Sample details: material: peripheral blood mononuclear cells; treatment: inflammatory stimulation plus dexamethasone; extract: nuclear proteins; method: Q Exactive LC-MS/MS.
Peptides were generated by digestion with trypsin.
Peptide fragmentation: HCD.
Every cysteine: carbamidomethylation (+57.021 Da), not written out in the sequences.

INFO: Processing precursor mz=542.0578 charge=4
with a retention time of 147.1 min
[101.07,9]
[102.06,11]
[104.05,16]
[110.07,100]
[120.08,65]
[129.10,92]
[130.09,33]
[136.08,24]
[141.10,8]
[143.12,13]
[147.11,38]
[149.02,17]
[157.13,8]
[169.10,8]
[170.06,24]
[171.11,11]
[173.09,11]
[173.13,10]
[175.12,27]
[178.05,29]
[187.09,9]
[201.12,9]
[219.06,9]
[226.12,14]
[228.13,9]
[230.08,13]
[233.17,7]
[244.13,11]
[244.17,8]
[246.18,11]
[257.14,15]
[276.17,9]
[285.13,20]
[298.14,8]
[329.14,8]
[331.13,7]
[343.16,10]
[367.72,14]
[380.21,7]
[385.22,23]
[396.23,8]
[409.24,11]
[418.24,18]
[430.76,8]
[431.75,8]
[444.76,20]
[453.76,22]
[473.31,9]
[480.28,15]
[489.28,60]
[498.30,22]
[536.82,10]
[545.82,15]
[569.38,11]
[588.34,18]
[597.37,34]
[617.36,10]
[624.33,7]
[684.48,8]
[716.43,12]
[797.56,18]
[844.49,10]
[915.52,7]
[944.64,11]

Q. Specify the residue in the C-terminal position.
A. Lysine, i.e. K.

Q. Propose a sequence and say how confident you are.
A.
* RLDLVHTAALMLDKN[Deamidated]NLVK - high, 90%
* RLDLVHTAALMLDKNN[Deamidated]LVK - very low, 10%

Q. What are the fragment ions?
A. 104.05 -> imm M, 110.07 -> imm H, 129.10 -> y1-H2O+, 130.09 -> y1-NH3+, 147.11 -> y1+, 173.09 -> internal TA, 228.13 -> internal NL, 230.08 -> internal N[Deamidated]N, 244.13 -> internal DK, 246.18 -> y2+, 343.16 -> internal N[Deamidated]NL, 367.72 -> b6++, 385.22 -> b3+, 409.24 -> b7-H2O++, 418.24 -> b7++, 444.76 -> b8-H2O++, 453.76 -> b8++, 473.31 -> y4+, 480.28 -> b9-H2O++, 489.28 -> b9++, 498.30 -> b4+, 536.82 -> b10-H2O++, 545.82 -> b10++, 569.38 -> a5+, 588.34 -> y5+, 597.37 -> b5+, 716.43 -> y6+

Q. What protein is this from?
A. U5 small nuclear ribonucleoprotein 200 kDa helicase (SNRNP200, O75643), residues 953 to 971.

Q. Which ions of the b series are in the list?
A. b3, b4, b5, b6, b7, b8, b9 and b10.